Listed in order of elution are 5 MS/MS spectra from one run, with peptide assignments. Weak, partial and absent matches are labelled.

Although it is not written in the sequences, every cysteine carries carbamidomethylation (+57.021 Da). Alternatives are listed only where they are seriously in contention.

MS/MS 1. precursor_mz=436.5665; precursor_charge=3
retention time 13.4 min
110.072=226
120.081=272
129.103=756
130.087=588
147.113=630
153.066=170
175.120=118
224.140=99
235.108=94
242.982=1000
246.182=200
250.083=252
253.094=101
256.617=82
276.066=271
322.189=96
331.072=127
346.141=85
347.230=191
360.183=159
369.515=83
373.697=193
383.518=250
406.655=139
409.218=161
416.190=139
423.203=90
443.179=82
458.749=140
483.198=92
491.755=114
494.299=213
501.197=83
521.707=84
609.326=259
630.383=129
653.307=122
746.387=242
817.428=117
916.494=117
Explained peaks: none
Best hit: no reliable match

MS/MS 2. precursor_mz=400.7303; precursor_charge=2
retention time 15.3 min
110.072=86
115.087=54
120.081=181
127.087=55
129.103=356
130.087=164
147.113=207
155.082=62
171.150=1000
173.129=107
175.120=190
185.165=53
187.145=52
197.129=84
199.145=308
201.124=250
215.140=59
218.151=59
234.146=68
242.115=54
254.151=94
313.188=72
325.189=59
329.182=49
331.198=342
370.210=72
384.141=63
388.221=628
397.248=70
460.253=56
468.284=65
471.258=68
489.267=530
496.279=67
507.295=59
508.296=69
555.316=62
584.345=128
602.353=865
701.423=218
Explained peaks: 147.113 [y1], 234.146 [y2], 331.198 [y3], 201.124 [b2], 129.103 [y1-H2O], 130.087 [y1-NH3], 313.188 [y3-H2O], 173.129 [a2]
Best hit: SLPATPSK, 45%; alternatively another sequence or form, 55%
Further peaks fit a co-eluting peptide: VVLTGPSK (2+, m/z 400.75): 199.145 [b2], 388.221 [y4], 489.267 [y5], 602.353 [y6], 701.423 [y7]

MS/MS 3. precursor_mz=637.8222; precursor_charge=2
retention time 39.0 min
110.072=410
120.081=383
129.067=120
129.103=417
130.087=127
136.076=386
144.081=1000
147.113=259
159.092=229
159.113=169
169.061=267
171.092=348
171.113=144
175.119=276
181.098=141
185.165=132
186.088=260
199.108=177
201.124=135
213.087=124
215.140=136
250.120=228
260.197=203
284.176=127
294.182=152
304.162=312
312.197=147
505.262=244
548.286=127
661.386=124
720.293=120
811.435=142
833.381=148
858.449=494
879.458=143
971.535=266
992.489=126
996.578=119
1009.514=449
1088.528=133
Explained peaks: none
Best hit: none found

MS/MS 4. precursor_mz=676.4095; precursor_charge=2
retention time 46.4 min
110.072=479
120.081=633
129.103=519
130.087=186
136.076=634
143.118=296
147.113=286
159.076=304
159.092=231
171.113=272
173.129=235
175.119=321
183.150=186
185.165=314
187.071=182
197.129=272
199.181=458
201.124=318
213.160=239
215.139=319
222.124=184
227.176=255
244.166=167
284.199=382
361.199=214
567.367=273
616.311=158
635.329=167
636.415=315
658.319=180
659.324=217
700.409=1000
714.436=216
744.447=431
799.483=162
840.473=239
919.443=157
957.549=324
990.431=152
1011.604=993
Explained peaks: 175.119 [y1], 567.367 [y5], 714.436 [y6], 1011.604 [y9], 213.160 [b2], 185.165 [a2], 120.081 [F immonium]
Best hit: VLQPTVFPVVPR, 75%; alternatively another sequence or form, 25%

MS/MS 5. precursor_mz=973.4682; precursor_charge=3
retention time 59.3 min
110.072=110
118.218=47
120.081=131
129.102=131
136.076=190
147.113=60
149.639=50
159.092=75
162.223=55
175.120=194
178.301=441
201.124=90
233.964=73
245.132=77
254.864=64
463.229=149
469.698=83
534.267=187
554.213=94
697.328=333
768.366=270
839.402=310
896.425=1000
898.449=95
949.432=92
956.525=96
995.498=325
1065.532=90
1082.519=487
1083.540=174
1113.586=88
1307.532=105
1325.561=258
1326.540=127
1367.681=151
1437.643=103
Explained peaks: none
Best hit: not identified

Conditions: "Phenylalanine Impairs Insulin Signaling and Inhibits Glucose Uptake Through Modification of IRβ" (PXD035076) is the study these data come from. The material is from Homo sapiens. FLAG-tagged insulin receptor expressed in HepG2 cells, anti-FLAG magnetic bead pulldown, on-bead trypsin digestion; data-dependent LC-MS/MS on Orbitrap Fusion Lumos with HCD, compared against synthetic standard peptides. Sample conditions: strain: HepG2; material: cells; genotype: ectopic expression of FLAG-tagged insulin receptor; extract: anti-FLAG immunoprecipitation of insulin receptor, on-bead trypsin digest. Protease used: trypsin. Instrument = Orbitrap Fusion Lumos; fragmentation = HCD.